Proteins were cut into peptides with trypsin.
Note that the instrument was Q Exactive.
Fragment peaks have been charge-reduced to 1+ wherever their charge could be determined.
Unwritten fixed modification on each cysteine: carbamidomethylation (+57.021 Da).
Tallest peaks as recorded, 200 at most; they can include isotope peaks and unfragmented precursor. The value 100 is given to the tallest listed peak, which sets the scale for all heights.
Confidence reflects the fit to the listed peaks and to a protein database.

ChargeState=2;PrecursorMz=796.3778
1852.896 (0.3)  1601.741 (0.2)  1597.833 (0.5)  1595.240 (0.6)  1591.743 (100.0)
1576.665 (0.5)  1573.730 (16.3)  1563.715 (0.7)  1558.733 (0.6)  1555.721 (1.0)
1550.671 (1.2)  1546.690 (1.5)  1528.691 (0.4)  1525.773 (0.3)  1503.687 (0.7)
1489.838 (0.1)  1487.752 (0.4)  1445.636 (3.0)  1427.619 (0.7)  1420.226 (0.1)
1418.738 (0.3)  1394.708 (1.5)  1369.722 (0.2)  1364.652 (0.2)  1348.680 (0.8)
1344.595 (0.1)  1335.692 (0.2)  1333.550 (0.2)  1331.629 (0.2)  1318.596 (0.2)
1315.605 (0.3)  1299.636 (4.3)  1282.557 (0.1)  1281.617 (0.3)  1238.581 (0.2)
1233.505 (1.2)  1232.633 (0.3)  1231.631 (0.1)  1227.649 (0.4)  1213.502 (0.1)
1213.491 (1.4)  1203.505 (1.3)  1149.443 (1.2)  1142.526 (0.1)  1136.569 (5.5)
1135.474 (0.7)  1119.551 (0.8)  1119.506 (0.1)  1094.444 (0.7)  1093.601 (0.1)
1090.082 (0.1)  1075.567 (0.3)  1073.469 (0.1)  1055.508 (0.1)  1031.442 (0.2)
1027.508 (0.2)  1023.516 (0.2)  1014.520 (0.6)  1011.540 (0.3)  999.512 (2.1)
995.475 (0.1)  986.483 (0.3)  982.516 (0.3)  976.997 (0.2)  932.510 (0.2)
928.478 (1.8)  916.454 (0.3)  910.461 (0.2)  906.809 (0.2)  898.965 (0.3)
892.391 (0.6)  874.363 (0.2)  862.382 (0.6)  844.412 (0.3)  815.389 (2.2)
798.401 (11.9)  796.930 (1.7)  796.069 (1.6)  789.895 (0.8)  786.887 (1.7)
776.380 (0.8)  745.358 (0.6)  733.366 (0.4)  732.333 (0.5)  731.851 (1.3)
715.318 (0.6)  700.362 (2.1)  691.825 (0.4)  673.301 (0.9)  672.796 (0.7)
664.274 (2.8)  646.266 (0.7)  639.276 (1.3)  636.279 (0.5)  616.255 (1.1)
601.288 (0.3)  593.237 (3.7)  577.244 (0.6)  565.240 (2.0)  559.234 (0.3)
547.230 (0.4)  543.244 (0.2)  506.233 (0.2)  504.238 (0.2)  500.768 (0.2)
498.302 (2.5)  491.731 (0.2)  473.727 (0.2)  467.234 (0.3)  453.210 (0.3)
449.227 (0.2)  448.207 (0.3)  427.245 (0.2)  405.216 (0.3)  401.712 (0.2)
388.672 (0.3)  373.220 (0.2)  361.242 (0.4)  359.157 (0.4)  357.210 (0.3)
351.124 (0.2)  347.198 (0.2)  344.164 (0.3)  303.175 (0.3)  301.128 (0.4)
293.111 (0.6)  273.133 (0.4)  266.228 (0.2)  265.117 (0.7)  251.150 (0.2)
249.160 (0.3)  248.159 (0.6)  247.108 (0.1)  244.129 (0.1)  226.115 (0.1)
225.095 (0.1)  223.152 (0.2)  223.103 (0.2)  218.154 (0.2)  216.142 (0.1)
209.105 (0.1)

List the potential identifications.
EYYHALDSDHLTK
P(correct): 0.99

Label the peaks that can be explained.
y2 248.159; y3 361.242; y4 498.302; y6 700.362; y7 815.389; y8 928.478; y9 999.512; y10 1136.569; y11 1299.636; y12^2 731.851; b2 293.111; b4 593.237; b5 664.274; b7 892.391; b9 1094.444; b10^2 616.255; b11 1344.595; b11^2 672.796; b12 1445.636; y8-H2O 910.461; y10-NH3 1119.551; y11-H2O 1281.617; b5-H2O 646.266; b10-H2O 1213.491; b12-H2O 1427.619; a2 265.117; a4 565.240; a5 636.279; precursor 1591.743; b11^2 isotope 673.301